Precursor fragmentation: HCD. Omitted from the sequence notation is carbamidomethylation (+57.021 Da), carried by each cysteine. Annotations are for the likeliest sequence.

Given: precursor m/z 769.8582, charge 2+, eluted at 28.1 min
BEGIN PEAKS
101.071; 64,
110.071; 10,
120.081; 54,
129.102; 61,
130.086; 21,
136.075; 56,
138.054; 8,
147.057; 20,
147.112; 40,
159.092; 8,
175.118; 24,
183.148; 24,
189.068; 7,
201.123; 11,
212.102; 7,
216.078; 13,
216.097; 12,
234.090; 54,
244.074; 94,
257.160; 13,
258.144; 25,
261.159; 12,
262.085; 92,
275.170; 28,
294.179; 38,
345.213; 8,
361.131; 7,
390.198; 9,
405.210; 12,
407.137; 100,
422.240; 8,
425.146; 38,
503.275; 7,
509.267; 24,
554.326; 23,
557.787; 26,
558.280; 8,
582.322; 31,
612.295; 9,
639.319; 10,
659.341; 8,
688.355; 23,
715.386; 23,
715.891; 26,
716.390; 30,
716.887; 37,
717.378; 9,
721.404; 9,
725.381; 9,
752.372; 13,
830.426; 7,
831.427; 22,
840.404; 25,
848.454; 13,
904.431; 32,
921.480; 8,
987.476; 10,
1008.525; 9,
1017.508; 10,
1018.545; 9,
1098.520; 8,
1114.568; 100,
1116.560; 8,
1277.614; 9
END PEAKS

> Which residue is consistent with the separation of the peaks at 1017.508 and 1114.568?
Here the gap is 97.060, a match for proline (P) with its residue mass of 97.053.

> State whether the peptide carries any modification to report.
Yes: carbamylation on the N-terminus.

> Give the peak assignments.
147.112 y1; 275.170 y2; 390.198 y3; 503.275 y4; 688.355 y6; 904.431 y8; 1017.508 y9; 509.267 y9++; 1114.568 y10; 557.787 y10++; 1277.614 y11; 639.319 y11++; 262.085 b2; 425.146 b3; 129.102 y1-H2O; 130.086 y1-NH3; 257.160 y2-H2O; 258.144 y2-NH3; 244.074 b2-H2O; 407.137 b3-H2O; 147.057 a1; 234.090 a2; 201.123 internal LS; 612.295 internal PLSEGQ; 101.071 imm Q; 136.075 imm Y

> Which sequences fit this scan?
(carb)-MSYPLSEGQLDQK (confident, 99%)

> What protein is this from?
Liver carboxylesterase 1 (CES1, P23141), residues 364 to 376.

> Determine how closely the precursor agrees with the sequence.
We calculate m/z 769.8614, so the error is -4.2 ppm.

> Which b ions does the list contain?
b2 and b3.